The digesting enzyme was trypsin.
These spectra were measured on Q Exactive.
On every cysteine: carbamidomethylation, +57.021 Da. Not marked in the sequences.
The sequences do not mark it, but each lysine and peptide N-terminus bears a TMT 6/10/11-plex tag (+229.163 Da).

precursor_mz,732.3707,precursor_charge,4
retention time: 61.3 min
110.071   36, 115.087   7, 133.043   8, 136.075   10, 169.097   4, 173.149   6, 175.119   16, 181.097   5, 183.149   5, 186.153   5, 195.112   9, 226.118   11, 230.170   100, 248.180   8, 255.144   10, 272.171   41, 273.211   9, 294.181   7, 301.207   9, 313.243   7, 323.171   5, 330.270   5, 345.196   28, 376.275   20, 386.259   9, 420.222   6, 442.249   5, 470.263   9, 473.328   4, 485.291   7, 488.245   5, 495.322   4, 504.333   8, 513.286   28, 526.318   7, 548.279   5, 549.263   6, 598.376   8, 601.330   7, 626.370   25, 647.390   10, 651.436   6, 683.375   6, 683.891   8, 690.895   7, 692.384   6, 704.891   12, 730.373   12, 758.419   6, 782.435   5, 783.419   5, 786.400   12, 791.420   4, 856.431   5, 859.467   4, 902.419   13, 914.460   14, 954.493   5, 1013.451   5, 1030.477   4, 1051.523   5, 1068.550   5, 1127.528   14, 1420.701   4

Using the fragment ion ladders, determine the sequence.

In neutral form, the 4+ precursor at m/z 732.3707 has a mass of 2925.454 Da.

With water plus a proton (19.018) as the starting point, the y ladder from the C-terminus reads:
y1 175.119: +156.101 = R
y2 272.171: +97.052 = P
y4 488.245: +216.074 = a gap, perhaps D + T, or E + S
y5 601.330: +113.085 = L/I
y6 730.373: +129.043 = E
y8 902.419: +172.046 = a gap, perhaps D + G
y9 1030.477: +128.058 = Q
y10 1127.528: +97.051 = P
Taking the last y ion from MH+ leaves 1798.93 = unidentified residues

b ions in order from the N-terminus, measured from a proton (1.007):
b1 345.196: +344.189 = D with the terminal +229.16
b2 442.249: +97.053 = P
b3 513.286: +71.037 = A
b4 626.370: +113.084 = L/I
b5 786.400: +160.030 = C(+57.02)
b6 914.460: +128.060 = Q
b7 1051.523: +137.063 = H

The complement of y 1127.528 lies 748.42 from b 1051.523: unidentified residues

Together the steps give DPALCQH{748.42}PQ{172.046}EL{216.074}PR, with each open stretch written as its mass. Any L could be I.

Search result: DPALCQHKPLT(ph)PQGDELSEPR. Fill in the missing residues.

The gap of 748.42 is K(tmt)PLT(ph), calculated 748.409.
The gap of 172.046 is GD, calculated 172.048.
The gap of 216.074 is SE, calculated 216.075.
Whole peptide: calculated 2925.446 Da, measured 2925.454.

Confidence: confident, 99%
Ion assignments: 175.119 y1, 272.171 y2, 488.245 y4, 601.330 y5, 730.373 y6, 902.419 y8, 1030.477 y9, 1127.528 y10, 345.196 b1, 442.249 b2, 513.286 b3, 626.370 b4, 786.400 b5, 914.460 b6, 1051.523 b7, 704.891 b8(2+), 470.263 b8(3+), 255.144 y2-NH3, 1013.451 y9-NH3, 1420.701 y13-H3PO4, 485.291 a3, 598.376 a4, 169.097 int PA, 226.118 int PQ, 495.322 int HK, 110.071 H immonium, 133.043 C(cam) immonium, 230.170 cleaved tag